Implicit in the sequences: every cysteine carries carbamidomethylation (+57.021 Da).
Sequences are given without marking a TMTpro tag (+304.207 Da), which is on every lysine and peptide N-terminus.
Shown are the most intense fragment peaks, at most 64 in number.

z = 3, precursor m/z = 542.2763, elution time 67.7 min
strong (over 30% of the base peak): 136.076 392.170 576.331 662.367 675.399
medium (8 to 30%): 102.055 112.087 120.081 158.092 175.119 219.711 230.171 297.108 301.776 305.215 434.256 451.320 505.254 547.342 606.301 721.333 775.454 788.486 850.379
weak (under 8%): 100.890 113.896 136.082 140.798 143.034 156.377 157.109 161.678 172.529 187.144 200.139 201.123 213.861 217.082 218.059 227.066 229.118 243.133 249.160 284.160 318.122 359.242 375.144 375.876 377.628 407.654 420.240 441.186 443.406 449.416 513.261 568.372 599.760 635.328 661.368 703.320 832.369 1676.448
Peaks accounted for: 102.06: imm. E, 112.09: imm. R-17, 157.11: y1-18, 158.09: y1-17, 175.12: y1, 305.22: tag ion, 318.12: y2-17, 375.14: y3-17, 392.17: y3, 434.26: b1, 505.25: y4, 547.34: b2, 606.30: y5, 662.37: b3, 703.32: y6-18, 721.33: y6, 775.45: b4, 832.37: y7-18, 850.38: y7
Proposed peptide: EIDIEDTLGCR
Posterior probability: 0.99
Alternative assignments: n/a
Modifications: only the fixed ones; Chemical formula: C61[13C]7H114N16[15N]2O25S; Cleavages seen: 9 of 10; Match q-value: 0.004; Neutral mass: 1623.807 Da; Order taken from the database: G9-C10

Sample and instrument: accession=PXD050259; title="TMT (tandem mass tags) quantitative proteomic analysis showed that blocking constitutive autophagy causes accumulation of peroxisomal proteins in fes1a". Taxon: Arabidopsis thaliana. The sample: material: seedlings; medium: MS solid medium. Digestion of the proteins employed trypsin. Fragment spectra were generated by HCD and measured on Q Exactive HF.